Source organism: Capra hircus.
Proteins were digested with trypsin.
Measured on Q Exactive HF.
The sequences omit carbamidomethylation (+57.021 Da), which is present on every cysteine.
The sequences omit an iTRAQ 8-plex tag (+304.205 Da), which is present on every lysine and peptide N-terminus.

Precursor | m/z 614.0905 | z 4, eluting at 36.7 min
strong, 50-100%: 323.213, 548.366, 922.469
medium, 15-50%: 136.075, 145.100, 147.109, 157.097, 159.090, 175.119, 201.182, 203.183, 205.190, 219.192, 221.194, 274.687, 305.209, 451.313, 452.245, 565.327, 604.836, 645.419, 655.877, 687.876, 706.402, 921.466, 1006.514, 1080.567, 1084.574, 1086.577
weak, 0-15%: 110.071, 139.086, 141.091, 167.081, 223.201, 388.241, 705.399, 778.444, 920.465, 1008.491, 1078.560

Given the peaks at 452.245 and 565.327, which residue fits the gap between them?
The residue matching the gap of 113.082 is leucine or isoleucine (L/I), residue mass 113.084.

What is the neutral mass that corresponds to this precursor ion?
2452.333 Da, from (m/z − 1.00728) × 4.

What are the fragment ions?
451.31	y1
548.37	y2
274.69	y2++
645.42	y3
323.21	y3++
452.25	b1
565.33	b2
687.88	b6++
136.08	Imm-Y
305.21	intact tag

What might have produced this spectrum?
M[+15.9949]LFKDDYPSSPPK (prob. 99%)

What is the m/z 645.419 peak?
m/z: 645.419 | Ion: y3 | Description: the last 3 residues (PPK), charge 1+